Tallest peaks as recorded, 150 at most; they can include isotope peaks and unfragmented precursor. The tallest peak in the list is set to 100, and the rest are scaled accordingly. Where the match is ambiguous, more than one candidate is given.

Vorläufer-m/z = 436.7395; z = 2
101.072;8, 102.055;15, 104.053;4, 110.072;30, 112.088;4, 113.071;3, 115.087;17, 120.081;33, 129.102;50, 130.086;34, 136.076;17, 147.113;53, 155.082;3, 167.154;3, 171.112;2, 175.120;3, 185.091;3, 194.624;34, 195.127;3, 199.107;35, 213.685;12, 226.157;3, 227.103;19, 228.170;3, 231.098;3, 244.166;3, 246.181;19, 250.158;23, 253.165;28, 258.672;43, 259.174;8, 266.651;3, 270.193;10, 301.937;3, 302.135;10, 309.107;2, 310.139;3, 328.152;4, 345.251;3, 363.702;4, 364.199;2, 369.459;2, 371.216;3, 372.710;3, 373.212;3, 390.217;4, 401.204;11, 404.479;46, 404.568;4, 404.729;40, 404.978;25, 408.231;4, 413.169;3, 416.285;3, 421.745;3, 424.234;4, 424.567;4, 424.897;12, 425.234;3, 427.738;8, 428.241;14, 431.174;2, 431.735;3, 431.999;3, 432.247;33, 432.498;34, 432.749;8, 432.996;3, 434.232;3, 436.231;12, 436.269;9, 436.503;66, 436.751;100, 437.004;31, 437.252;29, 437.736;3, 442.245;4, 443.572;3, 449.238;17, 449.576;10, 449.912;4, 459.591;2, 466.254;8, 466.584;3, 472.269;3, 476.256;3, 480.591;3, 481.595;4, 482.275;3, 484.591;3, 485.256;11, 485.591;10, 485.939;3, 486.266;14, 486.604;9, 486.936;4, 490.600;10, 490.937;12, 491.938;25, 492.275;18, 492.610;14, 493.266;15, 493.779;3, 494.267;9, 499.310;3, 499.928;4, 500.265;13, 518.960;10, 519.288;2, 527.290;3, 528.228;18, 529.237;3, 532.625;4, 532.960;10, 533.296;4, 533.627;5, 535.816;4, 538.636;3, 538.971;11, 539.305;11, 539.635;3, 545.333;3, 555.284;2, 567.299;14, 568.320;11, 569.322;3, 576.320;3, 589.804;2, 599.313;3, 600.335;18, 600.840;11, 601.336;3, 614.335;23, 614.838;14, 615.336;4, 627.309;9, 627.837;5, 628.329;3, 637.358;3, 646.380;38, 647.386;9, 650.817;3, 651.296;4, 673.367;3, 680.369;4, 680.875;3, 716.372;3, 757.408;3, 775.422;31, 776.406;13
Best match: PETEAVVK
How sure: 99%
Modifications: none
Theoretical neutral mass: 871.4651 Da
Precursor error: -0.7 ppm
Intensity explained: 23%
Cleavages seen: 7 of 7
Protein match: Spectrin beta chain, non-erythrocytic 1 (Sptbn1, Q62261)
Location: 1345-1352
Ions assigned: 102.06 imm E, 129.10 y(1)-H2O, 130.09 y(1)-NH3, 147.11 y(1), 199.11 a(2), 227.10 b(2), 228.17 y(2)-H2O, 246.18 y(2), 302.14 internal TEA, 310.14 b(3)-H2O, 328.15 b(3), 345.25 y(3), 401.20 internal TEAV, 416.29 y(4), 427.74 precursor-H2O²⁺, 528.23 b(5), 545.33 y(5), 627.31 b(6), 646.38 y(6), 647.39 y(6) isotope, 757.41 y(7)-H2O, 775.42 y(7)

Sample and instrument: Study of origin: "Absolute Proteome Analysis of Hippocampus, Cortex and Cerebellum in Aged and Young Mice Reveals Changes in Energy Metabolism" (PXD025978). Sample: Mus musculus. Sample details: strain: C57BL/10J; extract: SDS lysate, MED FASP LysC and trypsin digest. Peptides were generated by digestion with trypsin. The instrument was Q Exactive HF, and the fragmentation method was HCD.